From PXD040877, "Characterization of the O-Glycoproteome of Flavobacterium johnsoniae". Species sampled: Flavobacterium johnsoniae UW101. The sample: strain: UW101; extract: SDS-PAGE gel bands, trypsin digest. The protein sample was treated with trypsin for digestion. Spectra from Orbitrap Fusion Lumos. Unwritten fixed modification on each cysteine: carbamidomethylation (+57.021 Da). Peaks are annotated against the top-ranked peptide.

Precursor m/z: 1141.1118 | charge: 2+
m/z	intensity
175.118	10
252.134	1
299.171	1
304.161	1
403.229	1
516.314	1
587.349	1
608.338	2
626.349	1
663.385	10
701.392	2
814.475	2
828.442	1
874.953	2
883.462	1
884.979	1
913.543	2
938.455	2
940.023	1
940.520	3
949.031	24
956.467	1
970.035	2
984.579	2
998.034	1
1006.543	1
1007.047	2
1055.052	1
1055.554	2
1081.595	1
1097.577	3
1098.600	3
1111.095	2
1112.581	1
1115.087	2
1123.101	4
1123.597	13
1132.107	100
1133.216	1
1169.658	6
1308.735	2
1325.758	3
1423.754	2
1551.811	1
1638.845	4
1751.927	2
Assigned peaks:
  175.118 y1 +R
  304.161 y2 +E
  403.229 y3 +V
  516.314 y4 +L
  587.349 y5 +A
  701.392 y6 +N
  814.475 y7 +L
  913.543 y8 +V
  984.579 y9 +A
  1169.658 y11 +AN
  1325.758 y12 +R
  663.385 y12^2
  828.442 y15^2 +SQD
  884.979 y16^2 +L
  949.031 y17^2 +K
  1006.543 y18^2 +D
  626.349 b5
  956.467 b8 +SQD
  883.462 b16^2
  1081.595 y10-17
  1308.735 y12-17
  1423.754 y13-17
  1551.811 y14-17
  1638.845 y15-17
  1751.927 y16-17
  940.520 y17-17^2
  998.034 y18-17^2
  1055.052 y19-17^2
  252.134 b2-18
  608.338 b5-18
  938.455 b8-18
  874.953 b16-17^2
  1132.107 p-18^2
  299.171 int(LNA)
  1007.047 y18^2+i
  1055.554 y19-17^2+i
Top candidate: (ac)-INDKLSQDRANAVLNALVER (confidence 85%) / another sequence or form (confidence 15%)
Modifications: acetylation on the N-terminus
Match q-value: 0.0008
Species: Flavobacterium johnsoniae
Neutral mass: 2280.209 Da
Order not fixed by the main ion series: I1-N2, S6-D8, A10-N11